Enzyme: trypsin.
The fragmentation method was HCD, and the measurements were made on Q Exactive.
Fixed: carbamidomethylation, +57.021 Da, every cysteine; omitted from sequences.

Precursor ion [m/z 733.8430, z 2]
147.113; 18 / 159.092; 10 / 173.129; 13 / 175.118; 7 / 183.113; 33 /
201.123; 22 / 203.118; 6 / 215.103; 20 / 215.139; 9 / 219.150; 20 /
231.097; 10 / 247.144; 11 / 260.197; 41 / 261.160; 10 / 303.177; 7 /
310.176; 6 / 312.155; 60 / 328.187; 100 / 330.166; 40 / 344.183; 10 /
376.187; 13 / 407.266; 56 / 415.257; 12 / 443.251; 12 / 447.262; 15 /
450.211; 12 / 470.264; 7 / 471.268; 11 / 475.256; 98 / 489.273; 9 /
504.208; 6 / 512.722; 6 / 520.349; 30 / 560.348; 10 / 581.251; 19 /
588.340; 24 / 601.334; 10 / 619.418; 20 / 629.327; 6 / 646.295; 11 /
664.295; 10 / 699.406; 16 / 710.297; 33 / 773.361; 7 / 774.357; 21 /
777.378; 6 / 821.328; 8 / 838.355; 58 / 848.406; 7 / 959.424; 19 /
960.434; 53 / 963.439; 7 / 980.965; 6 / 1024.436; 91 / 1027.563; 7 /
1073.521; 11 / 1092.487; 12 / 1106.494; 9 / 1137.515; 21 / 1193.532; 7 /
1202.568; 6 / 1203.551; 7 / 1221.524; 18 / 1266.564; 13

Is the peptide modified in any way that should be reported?
Yes, as follows: oxidation on M9.

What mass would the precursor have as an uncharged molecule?
Take the m/z, subtract 1.00728, multiply what remains by 2, and you get 1465.671 Da.

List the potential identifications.
1) VTEIWQEMM[+15.9949]QR - probable, 95%
2) VTEIWQEM[+15.9949]MQR - outside chance, 5%

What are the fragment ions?
1024.436 y7
312.155 b3-H2O
838.355 y6
960.434 y7-CH4SO
330.166 b3
710.297 y5
183.113 b2-H2O
201.123 b2
774.357 y6-CH4SO
1137.515 y8
581.251 y4
1266.564 y9
173.129 a2
450.211 y3
443.251 b4
415.257 a4
646.295 y5-CH4SO
1073.521 y8-CH4SO
344.183 int TEI
159.092 immonium W
601.334 a5
821.328 y6-NH3
303.177 y2
175.118 y1
512.722 y7 2+
504.208 y7-NH3 2+
1202.568 y9-CH4SO
629.327 b5
Probably mixed in: DGTSFGEYGGWYK, 2+, precursor 733.82. Ions: y1 147.113, y2 310.176, y6 773.361, y8 959.424, y9 1106.494, y10 1193.532